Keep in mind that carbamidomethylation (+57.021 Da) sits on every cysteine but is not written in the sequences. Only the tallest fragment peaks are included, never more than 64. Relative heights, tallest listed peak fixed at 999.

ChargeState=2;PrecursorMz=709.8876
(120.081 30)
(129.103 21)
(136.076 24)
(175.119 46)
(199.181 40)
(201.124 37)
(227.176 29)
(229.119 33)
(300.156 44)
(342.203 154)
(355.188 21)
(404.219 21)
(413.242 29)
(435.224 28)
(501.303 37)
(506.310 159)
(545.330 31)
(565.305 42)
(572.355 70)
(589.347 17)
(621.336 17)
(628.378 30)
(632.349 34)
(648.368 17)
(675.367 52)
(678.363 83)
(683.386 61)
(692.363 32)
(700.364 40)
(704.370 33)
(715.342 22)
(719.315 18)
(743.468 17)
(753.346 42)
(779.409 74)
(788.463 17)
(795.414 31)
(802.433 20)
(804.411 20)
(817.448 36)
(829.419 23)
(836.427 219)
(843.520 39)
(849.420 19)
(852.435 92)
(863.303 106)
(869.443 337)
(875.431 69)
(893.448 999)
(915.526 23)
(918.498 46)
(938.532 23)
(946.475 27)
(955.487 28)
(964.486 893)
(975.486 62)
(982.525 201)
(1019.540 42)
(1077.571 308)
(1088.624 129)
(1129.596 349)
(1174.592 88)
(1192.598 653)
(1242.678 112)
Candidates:
* ILDLAGGTGDIAFR, secure
Molecular formula: C63H103N17O20; Calculated monoisotopic mass: 1417.7565 Da; Share of listed intensity explained: 62%; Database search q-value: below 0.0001; Precursor neutral mass: 1417.761 Da; Order not fixed by the main ion series: I11-F13
Ions assigned: 893.448 = y9 | 964.486 = y10 | 1192.598 = y12 | 1077.571 = y11 | 836.427 = y8 | 506.310 = y4 | 342.203 = b3 | 1174.592 = y12-H2O | 678.363 = y6 | 779.409 = y7 | 875.431 = y9-H2O | 175.119 = y1 | 300.156 = DLA internal | 199.181 = a2 | 201.124 = LD-CO internal | 229.119 = LD internal | 120.081 = immonium F | 227.176 = b2 | 413.242 = LDLA internal | 946.475 = y10-H2O | 621.336 = y5
Looks chimeric with: QEEDSYEIFICHANVIR/3 at m/z 708.34, with 572.355 = y5 | 869.443 = y7 | 982.525 = y8 | 1129.596 = y9 | 1242.678 = y10

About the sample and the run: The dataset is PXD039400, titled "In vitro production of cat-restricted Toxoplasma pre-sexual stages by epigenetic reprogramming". Species in the dataset: Homo sapiens and Toxoplasma gondii RH. The sample: strain: RH AP2XII-1 mAID / AP2XI-2 mAID; material: infected human foreskin fibroblast cells; genotype: AP2XII-1 and AP2XI-2 conditional double knockdown (auxin-inducible degron); treatment: indole-3-acetic acid (AP2 depletion); time: 48 h; medium: DMEM with 10% fetal bovine serum. The peptides result from digestion with trypsin. Instrument: Q Exactive HF.